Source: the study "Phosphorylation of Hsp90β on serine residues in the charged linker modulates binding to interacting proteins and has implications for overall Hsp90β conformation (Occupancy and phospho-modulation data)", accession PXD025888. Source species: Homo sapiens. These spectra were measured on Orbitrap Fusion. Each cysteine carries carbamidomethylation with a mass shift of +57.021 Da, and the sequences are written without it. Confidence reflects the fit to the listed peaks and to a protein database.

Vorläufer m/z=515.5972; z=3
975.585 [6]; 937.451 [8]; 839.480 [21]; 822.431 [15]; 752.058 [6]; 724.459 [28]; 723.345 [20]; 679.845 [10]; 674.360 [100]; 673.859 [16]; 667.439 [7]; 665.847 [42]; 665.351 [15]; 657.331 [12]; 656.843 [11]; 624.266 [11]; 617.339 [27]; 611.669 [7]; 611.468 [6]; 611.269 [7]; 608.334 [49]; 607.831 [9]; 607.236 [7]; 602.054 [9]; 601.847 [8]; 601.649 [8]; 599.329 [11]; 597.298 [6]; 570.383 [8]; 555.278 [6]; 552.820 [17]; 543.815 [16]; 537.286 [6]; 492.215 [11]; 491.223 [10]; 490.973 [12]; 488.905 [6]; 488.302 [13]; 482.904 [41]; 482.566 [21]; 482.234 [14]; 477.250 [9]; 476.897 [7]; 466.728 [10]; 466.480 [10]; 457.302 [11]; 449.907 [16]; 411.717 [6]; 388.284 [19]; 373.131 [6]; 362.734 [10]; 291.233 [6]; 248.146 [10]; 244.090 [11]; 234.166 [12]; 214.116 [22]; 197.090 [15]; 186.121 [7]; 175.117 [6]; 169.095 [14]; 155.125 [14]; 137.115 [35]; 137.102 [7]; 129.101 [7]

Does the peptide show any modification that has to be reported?
Yes, the peptide bears a heavy SILAC label on K5, phosphorylation on S10, a heavy SILAC label on K12 and a heavy SILAC label on K13.

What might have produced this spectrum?
VNEEK[+8.0142]DGPIS[+79.9663]PK[+8.0142]K[+8.0142]
Posterior probability: 0.99

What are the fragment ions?
y1-H2O = 137.115; y1 = 155.125; a2 = 186.121; b2-NH3 = 197.090; b2 = 214.116; int. PK[+8.0142] = 234.166; int. NE = 244.090; y2 = 291.233; y7-H3PO4²⁺ = 362.734; int. NEE = 373.131; y3 = 388.284; y7²⁺ = 411.717; y4-H3PO4 = 457.302; y12³⁺ = 482.566; y9-H3PO4²⁺ = 488.302; y9²⁺ = 537.286; y10-H3PO4²⁺ = 552.820; y4 = 555.278; y5-H3PO4 = 570.383; y11-H3PO4²⁺ = 617.339; y11-H2O²⁺ = 657.331; y6-H3PO4 = 667.439; y12-H3PO4²⁺ = 674.360; b6 = 723.345; y7-H3PO4 = 724.459; y7 = 822.431; y8-H3PO4 = 839.480; y8 = 937.451; y9-H3PO4 = 975.585